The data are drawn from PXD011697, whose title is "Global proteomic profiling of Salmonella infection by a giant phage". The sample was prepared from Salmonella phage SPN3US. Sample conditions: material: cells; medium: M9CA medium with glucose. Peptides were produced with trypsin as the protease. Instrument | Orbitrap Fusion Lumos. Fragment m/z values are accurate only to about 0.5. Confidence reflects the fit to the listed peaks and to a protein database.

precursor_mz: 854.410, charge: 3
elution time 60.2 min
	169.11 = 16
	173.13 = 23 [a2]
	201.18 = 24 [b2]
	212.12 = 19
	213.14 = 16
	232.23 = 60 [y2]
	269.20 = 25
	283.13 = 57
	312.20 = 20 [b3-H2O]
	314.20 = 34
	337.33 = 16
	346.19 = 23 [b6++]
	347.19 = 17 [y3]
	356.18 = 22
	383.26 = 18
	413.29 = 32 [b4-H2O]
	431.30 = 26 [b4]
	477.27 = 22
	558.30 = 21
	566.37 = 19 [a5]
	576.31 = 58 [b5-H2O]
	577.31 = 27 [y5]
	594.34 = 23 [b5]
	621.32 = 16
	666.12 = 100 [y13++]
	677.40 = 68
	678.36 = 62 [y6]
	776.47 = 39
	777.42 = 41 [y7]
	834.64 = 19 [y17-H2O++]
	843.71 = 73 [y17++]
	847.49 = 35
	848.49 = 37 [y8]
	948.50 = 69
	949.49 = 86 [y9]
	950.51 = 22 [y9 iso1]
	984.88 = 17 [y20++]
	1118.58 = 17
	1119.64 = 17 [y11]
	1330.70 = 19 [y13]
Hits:
1) VTETYPANPNGSPNGITAVTTEN[Deamidated]GR | 80%
2) VTETYPANPNGSPN[Deamidated]GITAVTTENGR | 15%
The site of the modification is ambiguous.